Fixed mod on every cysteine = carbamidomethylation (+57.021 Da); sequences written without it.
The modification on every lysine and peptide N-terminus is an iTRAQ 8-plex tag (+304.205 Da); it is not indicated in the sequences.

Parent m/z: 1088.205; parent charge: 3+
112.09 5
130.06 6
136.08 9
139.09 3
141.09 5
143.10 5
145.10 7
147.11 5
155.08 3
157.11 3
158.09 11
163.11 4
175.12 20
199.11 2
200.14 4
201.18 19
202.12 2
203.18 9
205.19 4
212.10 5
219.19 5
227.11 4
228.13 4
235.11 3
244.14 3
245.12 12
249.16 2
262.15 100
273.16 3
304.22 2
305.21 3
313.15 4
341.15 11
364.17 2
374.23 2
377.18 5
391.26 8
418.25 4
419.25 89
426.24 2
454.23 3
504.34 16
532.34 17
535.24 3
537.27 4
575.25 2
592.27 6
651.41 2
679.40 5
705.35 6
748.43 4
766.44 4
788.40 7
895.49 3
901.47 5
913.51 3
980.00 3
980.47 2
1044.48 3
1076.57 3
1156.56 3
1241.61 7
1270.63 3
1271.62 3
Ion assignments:
175.12  y1 +R
262.15  y2 +S
377.18  y3 +D
535.24  y5 +GT
592.27  y6 +G
705.35  y7 +L
980.47  y19²⁺
419.25  b1 +N
532.34  b2 +I
679.40  b3 +F
766.44  b4 +S
913.51  b5 +F
1076.57  b6 +Y
157.11  y1-H2O
158.09  y1-NH3
244.14  y2-H2O
245.12  y2-NH3
575.25  y6-NH3
901.47  y9-CH4SO
1241.61  y13-CH4SO
748.43  b4-H2O
895.49  b5-H2O
1270.63  b20-H2O²⁺
391.26  a1
504.34  a2
651.41  a3
155.08  internal PG
199.11  internal PT
200.14  internal LN-CO
212.10  internal PGG
228.13  internal LN
235.11  internal FS
341.15  internal PGGE
454.23  internal PGGEL
112.09  R-NH3 immonium
136.08  Y immonium
305.21  whole tag
Best match: NIFSFYLNRDPTGQPGGELM(+15.99)LGGTDSR (prob. 0.98)
Formula: C135[13C]7H220N39[15N]O46S
Calculated mass: 3261.6031 Da
Explained intensity: 76%
Bonds covered: 13 of 26
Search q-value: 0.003
Residues the ladder does not order: L7-N8, R9-M20, G23-T24

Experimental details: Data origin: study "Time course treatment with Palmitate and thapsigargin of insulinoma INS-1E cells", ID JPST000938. Sample source (organism): Rattus rattus. Experimental condition: material: INS-1E insulinoma cells; strain: INS-1E. Proteins were proteolysed with trypsin. The measurements used LTQ Orbitrap Velos as the mass spectrometer and HCD for fragmentation.